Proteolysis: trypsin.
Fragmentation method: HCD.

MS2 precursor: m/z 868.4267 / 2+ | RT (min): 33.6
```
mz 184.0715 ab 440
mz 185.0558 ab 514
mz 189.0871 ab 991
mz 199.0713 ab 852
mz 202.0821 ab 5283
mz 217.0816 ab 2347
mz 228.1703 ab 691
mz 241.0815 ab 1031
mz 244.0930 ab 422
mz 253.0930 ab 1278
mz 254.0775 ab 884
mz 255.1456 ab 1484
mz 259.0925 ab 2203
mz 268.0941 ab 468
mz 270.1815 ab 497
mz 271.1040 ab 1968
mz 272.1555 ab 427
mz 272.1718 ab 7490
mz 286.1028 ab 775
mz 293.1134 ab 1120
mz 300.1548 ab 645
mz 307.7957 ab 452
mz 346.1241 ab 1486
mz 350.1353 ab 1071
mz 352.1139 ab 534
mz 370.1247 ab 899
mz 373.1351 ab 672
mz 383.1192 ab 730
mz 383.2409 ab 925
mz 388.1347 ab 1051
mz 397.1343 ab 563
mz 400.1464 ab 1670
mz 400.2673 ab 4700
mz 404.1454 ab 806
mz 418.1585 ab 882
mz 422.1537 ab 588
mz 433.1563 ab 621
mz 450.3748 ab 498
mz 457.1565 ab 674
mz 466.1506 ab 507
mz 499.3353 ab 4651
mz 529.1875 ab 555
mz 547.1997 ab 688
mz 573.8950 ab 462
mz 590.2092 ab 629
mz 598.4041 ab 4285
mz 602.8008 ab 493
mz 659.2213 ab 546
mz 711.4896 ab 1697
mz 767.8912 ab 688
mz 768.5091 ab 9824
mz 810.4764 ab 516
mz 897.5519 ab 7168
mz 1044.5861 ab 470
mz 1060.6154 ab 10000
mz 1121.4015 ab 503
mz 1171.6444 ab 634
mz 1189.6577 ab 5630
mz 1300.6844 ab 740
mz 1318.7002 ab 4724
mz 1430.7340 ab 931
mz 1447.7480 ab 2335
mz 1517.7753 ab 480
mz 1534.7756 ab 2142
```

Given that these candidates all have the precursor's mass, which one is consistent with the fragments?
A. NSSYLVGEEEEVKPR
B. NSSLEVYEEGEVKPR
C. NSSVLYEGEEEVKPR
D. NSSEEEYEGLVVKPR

Selected: D, NSSEEEYEGLVVKPR. Tally of matched b and y ions: 7 for A, 7 for B, 7 for C and 16 for D.

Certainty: firm, 99%
Assignments: 272.17 -> y2 +PR | 400.27 -> y3 +K | 499.34 -> y4 +V | 598.40 -> y5 +V | 711.49 -> y6 +L | 768.51 -> y7 +G | 897.55 -> y8 +E | 1060.62 -> y9 +Y | 1189.66 -> y10 +E | 1318.70 -> y11 +E | 1447.75 -> y12 +E | 1534.78 -> y13 +S | 767.89 -> y13(2+) | 202.08 -> b2 +NS | 418.16 -> b4 +SE | 547.20 -> b5 +E | 255.15 -> y2-17 | 383.24 -> y3-17 | 1171.64 -> y10-18 | 1300.68 -> y11-18 | 184.07 -> b2-18 | 185.06 -> b2-17 | 271.10 -> b3-18 | 400.15 -> b4-18 | 529.19 -> b5-18 | 659.22 -> b6-17 | 189.09 -> internal SE-28 | 199.07 -> internal SE-18 | 217.08 -> internal SE | 228.17 -> internal VK | 241.08 -> internal EE-18 | 259.09 -> internal EE | 270.18 -> internal GLV | 293.11 -> internal EY | 300.15 -> internal EGL | 346.12 -> internal SEE | 350.14 -> internal YEG | 370.12 -> internal EEE-18 | 388.13 -> internal EEE | 404.15 -> internal EEY-18 | 422.15 -> internal EEY | 433.16 -> internal SSEE